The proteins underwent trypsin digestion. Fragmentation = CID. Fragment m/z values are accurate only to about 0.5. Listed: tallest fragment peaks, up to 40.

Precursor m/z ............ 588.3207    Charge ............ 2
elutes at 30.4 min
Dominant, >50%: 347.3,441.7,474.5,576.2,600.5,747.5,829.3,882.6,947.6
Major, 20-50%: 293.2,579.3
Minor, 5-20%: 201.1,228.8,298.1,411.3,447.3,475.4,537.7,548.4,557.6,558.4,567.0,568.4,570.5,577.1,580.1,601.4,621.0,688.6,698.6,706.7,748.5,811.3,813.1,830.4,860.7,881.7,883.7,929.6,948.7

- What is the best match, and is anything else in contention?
  DISLM[Oxidation]PGVSIK - 0.99

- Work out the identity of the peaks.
  347.3: y(3)
600.5: y(6)
747.5: y(7)
860.7: y(8)
947.6: y(9)
474.5: y(9)++
576.2: b(5)
829.3: b(8)
929.6: y(9)-H2O
298.1: b(3)-H2O
411.3: b(4)-H2O
558.4: b(5)-H2O
201.1: a(2)
548.4: a(5)
579.3: precursor-H2O++
577.1: b(5) isotope
601.4: y(6) isotope
748.5: y(7) isotope
830.4: b(8) isotope
948.7: y(9) isotope

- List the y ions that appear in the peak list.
  y3, y6, y7, y8 and y9.

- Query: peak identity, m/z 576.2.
  Ion b(5) is the peak at m/z 576.2: the first 5 residues (DISLM), charge 1+.

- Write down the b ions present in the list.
  b5 and b8.